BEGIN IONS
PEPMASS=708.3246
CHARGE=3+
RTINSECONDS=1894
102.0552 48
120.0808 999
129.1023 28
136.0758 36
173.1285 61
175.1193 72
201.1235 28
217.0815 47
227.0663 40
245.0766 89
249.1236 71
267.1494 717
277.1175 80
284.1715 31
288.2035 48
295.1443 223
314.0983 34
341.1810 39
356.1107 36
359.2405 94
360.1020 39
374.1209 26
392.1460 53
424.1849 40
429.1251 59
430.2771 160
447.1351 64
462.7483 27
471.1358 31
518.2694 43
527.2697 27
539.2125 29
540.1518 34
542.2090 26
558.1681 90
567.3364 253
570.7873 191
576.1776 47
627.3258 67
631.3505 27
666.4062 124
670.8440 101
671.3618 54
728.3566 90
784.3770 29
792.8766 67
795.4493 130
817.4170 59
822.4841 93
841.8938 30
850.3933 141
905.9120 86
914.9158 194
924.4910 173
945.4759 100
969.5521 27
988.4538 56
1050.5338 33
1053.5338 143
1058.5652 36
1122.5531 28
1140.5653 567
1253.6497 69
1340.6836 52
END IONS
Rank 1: FFEDEDSISEEEVHAALR
Match probability: 0.99
Elemental formula: C92H135N23O35 | Mass error: +1.4 ppm | Explained intensity: 85% | Cleavages seen: 17 of 17 | Protein match: Elongation factor G (fusA, F0REZ0) | Taxon: Cellulophaga lytica | Observed mass: 2121.952 Da
Fragment annotation: 102.0552 = immonium E; 120.0808 = immonium F; 175.1193 = y1+; 217.0815 = internal SE; 227.0663 = internal ED-H2O; 245.0766 = internal ED; 249.1236 = internal FE-CO; 267.1494 = a2+; 277.1175 = internal FE; 284.1715 = y5++; 288.2035 = y2+; 295.1443 = b2+; 356.1107 = internal EDE-H2O; 359.2405 = y3+; 360.1020 = internal DED; 374.1209 = internal EDE; 392.1460 = internal FED; 424.1849 = b3+; 430.2771 = y4+; 447.1351 = internal DEDS; 462.7483 = y8++; 518.2694 = y9-H2O++; 527.2697 = y9++; 539.2125 = b4+; 567.3364 = y5+; 570.7873 = y10++; 627.3258 = y11++; 666.4062 = y6+; 670.8440 = y12++; 728.3566 = y13++; 792.8766 = y14++; 795.4493 = y7+; 850.3933 = y15++; 905.9120 = y16-H2O++; 914.9158 = y16++; 924.4910 = y8+; 988.4538 = y17++; 1053.5338 = y9+; 1122.5531 = y10-H2O+; 1140.5653 = y10+; 1253.6497 = y11+; 1340.6836 = y12+
Looks chimeric with: SLSAIQDALAANSR, charge 2, m/z 708.88; its peaks: 201.1235 = b2+; 631.3505 = y6+; 817.4170 = y8+; 945.4759 = y9+; 1058.5652 = y10+

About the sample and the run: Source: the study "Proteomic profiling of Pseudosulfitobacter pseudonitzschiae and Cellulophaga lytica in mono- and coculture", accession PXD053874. The study covers Cellulophaga lytica and Pseudosulfitobacter pseudonitzschiae. Sample conditions: material: cells from agar colonies; medium: RMAR agar (1.2% agar). Digested with trypsin. Acquisition details: instrument Orbitrap Exploris 480, fragmentation HCD.